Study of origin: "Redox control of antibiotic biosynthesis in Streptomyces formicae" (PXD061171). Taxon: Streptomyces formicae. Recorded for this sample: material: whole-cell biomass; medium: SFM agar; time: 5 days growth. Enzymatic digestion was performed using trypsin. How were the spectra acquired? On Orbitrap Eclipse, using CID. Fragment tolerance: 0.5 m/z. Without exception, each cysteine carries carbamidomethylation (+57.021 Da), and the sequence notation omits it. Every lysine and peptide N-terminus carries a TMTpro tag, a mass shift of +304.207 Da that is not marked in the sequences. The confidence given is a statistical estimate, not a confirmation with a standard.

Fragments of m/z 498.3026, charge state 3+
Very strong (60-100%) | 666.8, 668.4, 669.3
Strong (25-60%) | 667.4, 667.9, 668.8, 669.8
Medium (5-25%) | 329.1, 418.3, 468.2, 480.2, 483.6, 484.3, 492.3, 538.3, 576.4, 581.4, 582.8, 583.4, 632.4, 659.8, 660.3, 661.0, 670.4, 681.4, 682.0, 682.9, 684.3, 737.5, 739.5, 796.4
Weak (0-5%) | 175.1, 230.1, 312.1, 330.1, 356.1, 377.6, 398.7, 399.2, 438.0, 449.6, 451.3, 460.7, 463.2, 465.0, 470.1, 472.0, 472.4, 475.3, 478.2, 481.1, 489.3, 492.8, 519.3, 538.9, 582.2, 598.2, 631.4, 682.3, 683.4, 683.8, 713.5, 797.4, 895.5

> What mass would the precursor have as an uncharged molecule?
The neutral mass is 1491.886 Da, from (m/z − 1.00728) × 3.

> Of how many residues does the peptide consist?
11 residues long.

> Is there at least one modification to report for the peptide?
Negative.

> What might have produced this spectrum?
LTGYGVLRPGR (almost certain, 99%)

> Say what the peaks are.
329.1 -> y3, 582.8 -> b8(2+), 581.4 -> y5-NH3, 492.3 -> p-H2O(3+), 796.4 -> b5, 576.4 -> b3, 468.2 -> y4-NH3, 659.8 -> b10(2+), 538.3 -> y10(2+), 739.5 -> b4, 418.3 -> b1, 631.4 -> b9(2+), 895.5 -> b6, 519.3 -> b2, 175.1 -> y1, 797.4 -> b5 isotope, 598.2 -> y5, 582.2 -> y5-NH3 isotope